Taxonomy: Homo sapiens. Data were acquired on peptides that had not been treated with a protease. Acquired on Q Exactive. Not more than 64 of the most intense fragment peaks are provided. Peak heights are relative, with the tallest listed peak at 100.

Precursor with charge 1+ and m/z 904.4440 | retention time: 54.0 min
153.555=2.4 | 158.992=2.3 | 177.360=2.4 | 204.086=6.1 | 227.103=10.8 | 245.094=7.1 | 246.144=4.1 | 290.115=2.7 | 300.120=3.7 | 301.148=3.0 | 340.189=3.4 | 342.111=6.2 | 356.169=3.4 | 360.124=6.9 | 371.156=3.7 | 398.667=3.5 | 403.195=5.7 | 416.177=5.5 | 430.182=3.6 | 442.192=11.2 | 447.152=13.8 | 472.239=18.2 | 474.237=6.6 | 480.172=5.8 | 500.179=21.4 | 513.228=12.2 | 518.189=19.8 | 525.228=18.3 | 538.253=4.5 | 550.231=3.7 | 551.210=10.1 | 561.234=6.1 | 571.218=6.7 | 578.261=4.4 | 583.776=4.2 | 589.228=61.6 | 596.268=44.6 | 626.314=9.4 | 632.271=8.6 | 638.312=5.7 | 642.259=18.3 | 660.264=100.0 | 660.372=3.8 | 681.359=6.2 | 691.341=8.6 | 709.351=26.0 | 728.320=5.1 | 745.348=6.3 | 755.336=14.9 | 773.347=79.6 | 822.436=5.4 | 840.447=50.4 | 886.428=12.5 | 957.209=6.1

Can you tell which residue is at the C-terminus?
Residue: leucine or isoleucine (L/I).

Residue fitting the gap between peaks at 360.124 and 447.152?
The gap equals 87.028 and corresponds to serine (S), which has a residue mass of 87.032.

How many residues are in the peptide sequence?
Number of residues: 9.

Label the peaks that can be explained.
245.094 b2, 360.124 b3, 447.152 b4, 518.189 b5, 589.228 b6, 660.264 b7, 773.347 b8, 500.179 b5-H2O, 525.228 b6-CH4SO, 571.218 b6-H2O, 596.268 b7-CH4SO, 642.259 b7-H2O, 709.351 b8-CH4SO, 755.336 b8-H2O, 561.234 a6, 632.271 a7, 745.348 a8, 840.447 precursor-CH4SO, 886.428 precursor-H2O, 300.120 internal PDS, 301.148 internal SAAA, 371.156 internal PDSA, 442.192 internal PDSAA, 513.228 internal PDSAAA

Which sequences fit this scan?
1) M(ox)PDSAAALL (prob. 0.99)

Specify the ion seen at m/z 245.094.
The ion b2 gives the peak at m/z 245.094; it corresponds to the first 2 residues (MP), charge 1+.

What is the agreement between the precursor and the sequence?
Calculation gives m/z 904.4444, hence an error of -0.5 ppm.